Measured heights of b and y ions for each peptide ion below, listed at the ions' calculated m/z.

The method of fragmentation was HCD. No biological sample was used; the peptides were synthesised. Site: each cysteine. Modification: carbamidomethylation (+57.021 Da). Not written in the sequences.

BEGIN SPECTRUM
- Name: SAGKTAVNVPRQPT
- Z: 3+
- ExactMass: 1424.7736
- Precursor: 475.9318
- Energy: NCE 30
120.066: 4.0 y1
159.076: 8.0 b2
217.118: 7.0 y2
299.669: 11.0 y5 2+
344.193: 2.0 b4
365.198: 7.0 b8 2+
445.241: 2.0 b5
501.278: 3.0 y4
516.278: 5.0 b6
541.309: 3.0 b11 2+
541.801: 5.0 y10 2+
598.331: 100.0 y5
605.339: 4.0 b12 2+
605.849: 4.0 y11 2+
615.346: 12.0 b7
634.359: 3.0 y12 2+
669.878: 1.0 y13 2+
697.399: 4.0 y6
729.389: 22.0 b8
811.442: 5.0 y7
828.457: 1.0 b9
END SPECTRUM

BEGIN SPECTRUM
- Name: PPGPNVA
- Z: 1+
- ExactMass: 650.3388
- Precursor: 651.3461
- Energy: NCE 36
195.113: 5.0 b2
252.134: 9.0 b3
349.187: 2.0 b4
400.219: 22.0 y4
457.241: 12.0 y5
463.230: 8.0 b5
554.293: 100.0 y6
562.298: 25.0 b6
END SPECTRUM

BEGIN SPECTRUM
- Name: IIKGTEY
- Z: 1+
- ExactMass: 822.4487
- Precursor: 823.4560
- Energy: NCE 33
182.081: 3.0 y1
227.175: 14.0 b2
355.270: 5.0 b3
412.292: 16.0 b4
513.340: 11.0 b5
597.288: 100.0 y5
642.382: 13.0 b6
710.372: 11.0 y6
END SPECTRUM

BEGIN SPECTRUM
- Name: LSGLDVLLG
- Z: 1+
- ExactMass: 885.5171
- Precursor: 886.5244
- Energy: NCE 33
189.123: 4.0 y2
201.123: 12.0 b2
258.145: 24.0 b3
371.229: 18.0 b4
486.256: 72.0 b5
585.324: 100.0 b6
698.408: 49.0 b7
811.492: 6.0 b8
END SPECTRUM

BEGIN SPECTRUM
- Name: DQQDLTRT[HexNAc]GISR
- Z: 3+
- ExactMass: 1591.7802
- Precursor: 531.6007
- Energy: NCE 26
244.093: 22.0 b2
372.151: 3.0 b3
446.746: 3.0 y6 2+
497.270: 9.0 y7 2+
553.812: 12.0 y8 2+
611.325: 38.0 y9 2+
675.355: 100.0 y10 2+
736.384: 2.0 y5
END SPECTRUM

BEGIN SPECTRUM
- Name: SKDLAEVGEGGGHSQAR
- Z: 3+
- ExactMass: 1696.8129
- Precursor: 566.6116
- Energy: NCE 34
175.119: 9.0 y1
216.134: 37.0 b2
246.156: 8.0 y2
258.145: 5.0 b5 2+
299.656: 14.0 y5 2+
328.167: 5.0 y6 2+
331.161: 34.0 b3
356.678: 8.0 y7 2+
374.215: 10.0 y3
385.189: 33.0 y8 2+
444.245: 10.0 b4
449.710: 9.0 y9 2+
461.247: 37.0 y4
478.221: 51.0 y10 2+
515.282: 5.0 b5
527.755: 51.0 y11 2+
592.276: 22.0 y12 2+
598.306: 12.0 y5
619.294: 6.0 b13 2+
627.795: 40.0 y13 2+
644.325: 7.0 b6
655.327: 16.0 y6
684.337: 13.0 y14 2+
712.349: 20.0 y7
741.850: 23.0 y15 2+
743.393: 3.0 b7
769.370: 69.0 y8
800.415: 3.0 b8
898.413: 19.0 y9
955.434: 100.0 y10
1054.502: 31.0 y11
1183.545: 10.0 y12
1254.582: 5.0 y13
END SPECTRUM

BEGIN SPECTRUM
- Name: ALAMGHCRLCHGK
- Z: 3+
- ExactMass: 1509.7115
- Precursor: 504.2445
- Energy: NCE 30
147.113: 5.0 y1
185.128: 24.0 b2
204.134: 6.0 y2
256.166: 7.0 b3
341.193: 4.0 y3
465.723: 1.0 y7 2+
534.253: 6.0 y8 2+
562.764: 23.0 y9 2+
628.284: 32.0 y10 2+
663.802: 100.0 y11 2+
720.344: 6.0 y12 2+
930.440: 2.0 y7
1124.520: 3.0 y9
END SPECTRUM

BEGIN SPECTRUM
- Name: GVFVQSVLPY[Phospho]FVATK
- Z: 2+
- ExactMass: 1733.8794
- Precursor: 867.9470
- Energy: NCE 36
147.113: 5.0 y1
157.097: 12.0 b2
248.160: 9.0 y2
304.166: 78.0 b3
319.198: 14.0 y3
403.234: 12.0 b4
418.266: 13.0 y4
453.212: 7.0 y7 2+
509.754: 3.0 y8 2+
531.293: 2.0 b5
565.334: 21.0 y5
618.325: 2.0 b6
808.364: 4.0 y6
905.417: 100.0 y7
1018.501: 54.0 y8
1117.569: 8.0 y9
1204.601: 20.0 y10
1431.728: 1.0 y12
END SPECTRUM